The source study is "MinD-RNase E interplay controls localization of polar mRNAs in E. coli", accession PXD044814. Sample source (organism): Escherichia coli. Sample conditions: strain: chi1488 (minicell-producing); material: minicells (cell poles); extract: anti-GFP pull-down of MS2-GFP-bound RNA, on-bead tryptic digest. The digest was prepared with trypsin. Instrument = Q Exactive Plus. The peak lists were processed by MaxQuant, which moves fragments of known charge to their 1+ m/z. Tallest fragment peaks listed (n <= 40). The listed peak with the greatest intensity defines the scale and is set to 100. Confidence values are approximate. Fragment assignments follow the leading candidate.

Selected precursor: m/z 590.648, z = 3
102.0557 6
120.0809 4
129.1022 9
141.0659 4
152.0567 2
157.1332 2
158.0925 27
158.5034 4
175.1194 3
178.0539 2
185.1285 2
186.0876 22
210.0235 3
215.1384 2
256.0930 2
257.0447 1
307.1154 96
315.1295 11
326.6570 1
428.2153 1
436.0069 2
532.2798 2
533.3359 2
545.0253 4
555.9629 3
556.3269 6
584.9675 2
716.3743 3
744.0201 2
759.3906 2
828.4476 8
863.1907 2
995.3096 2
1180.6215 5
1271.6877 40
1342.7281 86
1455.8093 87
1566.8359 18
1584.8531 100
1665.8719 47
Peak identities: y1 175.1194; y9++ 556.3269; y10 1271.6877; y11 1342.7281; y12 1455.8093; y13 1584.8531; y14++ 828.4476; b2 186.0876; b3 315.1295; b4 428.2153; y13-H2O 1566.8359; a2 158.0925; p-NH3+++ 584.9675; internal-LA-CO 157.1332; internal-LA 185.1285; internal-TL 215.1384; imm(E) 102.0557
Possible peptides:
  NAELAC[+57.0215]EVTLQPLRR: very high
Formula: C74H128N24O24S
Calculated mass: 1768.9254 Da
Explained intensity: 68%
Backbone bonds with an ion: 7 of 14
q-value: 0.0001
Protein match: Uroporphyrinogen decarboxylase (hemE, Q8X6X5)
Species: Escherichia coli
Measured neutral mass: 1768.922 Da
Order not fixed by the main ion series: E7-R14